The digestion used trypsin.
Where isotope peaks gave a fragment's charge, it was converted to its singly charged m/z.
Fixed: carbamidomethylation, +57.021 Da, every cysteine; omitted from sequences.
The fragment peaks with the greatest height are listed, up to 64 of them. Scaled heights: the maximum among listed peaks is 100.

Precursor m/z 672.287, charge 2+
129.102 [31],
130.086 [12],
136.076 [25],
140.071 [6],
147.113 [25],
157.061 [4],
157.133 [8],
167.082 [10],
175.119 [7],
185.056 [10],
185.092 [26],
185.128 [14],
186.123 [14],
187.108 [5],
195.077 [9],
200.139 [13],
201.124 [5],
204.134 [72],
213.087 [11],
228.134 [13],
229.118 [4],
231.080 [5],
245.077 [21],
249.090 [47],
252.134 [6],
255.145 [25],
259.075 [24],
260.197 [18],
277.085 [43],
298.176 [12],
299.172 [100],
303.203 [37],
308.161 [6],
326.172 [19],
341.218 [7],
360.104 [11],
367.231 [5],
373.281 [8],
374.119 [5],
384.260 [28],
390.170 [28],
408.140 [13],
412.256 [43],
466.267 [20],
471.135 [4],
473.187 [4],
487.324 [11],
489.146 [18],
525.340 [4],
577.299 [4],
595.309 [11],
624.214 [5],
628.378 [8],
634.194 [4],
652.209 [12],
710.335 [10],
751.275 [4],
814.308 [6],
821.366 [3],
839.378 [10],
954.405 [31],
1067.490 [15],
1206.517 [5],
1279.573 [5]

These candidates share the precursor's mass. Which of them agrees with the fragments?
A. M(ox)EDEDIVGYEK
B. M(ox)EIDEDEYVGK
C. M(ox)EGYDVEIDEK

Candidate B. Matches among the b and y ions: 4 for A, 11 for B and 3 for C.

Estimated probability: 99%
Peak assignments: y1-H2O (129.102); y1-NH3 (130.086); immonium Y (136.076); y1 (147.113); y2-H2O (186.123); y2-NH3 (187.108); internal-ID-CO (201.124); y2 (204.134); b2-CH4SO (213.087); internal-ID (229.118); internal-DE (245.077); a2 (249.090); b2-H2O (259.075); b2 (277.085); y3 (303.203); b3-CH4SO (326.172); internal-DED (360.104); internal-EDE (374.119); b3 (390.170); internal-DEY (408.140); y4 (466.267); internal-IDED (473.187); internal-DEDE (489.146); y5-H2O (577.299); y5 (595.309); y6 (710.335); b7-CH4SO (814.308); y7-H2O (821.366); y7 (839.378); y8 (954.405); y9 (1067.490)